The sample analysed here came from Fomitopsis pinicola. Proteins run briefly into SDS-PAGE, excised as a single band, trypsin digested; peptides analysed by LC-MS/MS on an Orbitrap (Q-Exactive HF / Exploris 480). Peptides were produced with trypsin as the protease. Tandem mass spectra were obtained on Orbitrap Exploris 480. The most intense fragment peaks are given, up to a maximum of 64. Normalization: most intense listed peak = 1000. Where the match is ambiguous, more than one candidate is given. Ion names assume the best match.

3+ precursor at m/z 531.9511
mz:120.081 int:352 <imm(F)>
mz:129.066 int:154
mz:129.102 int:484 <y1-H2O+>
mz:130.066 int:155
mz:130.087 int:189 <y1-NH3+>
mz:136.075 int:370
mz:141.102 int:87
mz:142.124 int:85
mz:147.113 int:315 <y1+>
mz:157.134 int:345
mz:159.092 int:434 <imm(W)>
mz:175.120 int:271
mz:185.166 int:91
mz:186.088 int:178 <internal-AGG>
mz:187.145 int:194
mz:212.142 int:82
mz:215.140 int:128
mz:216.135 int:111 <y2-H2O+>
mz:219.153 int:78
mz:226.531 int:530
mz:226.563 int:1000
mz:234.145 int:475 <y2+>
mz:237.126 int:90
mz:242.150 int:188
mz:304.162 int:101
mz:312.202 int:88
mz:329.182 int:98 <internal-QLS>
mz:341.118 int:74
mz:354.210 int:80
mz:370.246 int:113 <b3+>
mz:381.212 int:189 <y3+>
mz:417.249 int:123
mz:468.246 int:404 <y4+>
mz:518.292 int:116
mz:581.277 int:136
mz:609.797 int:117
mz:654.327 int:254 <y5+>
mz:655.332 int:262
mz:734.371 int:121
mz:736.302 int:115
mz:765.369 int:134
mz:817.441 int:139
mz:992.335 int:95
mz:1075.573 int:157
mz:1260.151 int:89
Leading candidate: KLQLSAGGGQWSFSK (90%)
PTMs: none
Formula: C72H112N20O21
Matched intensity: 38%
Bonds covered: 6 of 14
Protein: Fumarylacetoacetase-like C-terminal domain-containing protein (FOMPIDRAFT_1024504, S8E5Y2)
Location: 175-189
Neutral mass: 1592.831 Da
Stretches of unproven order: K1-Q3, L4-Q10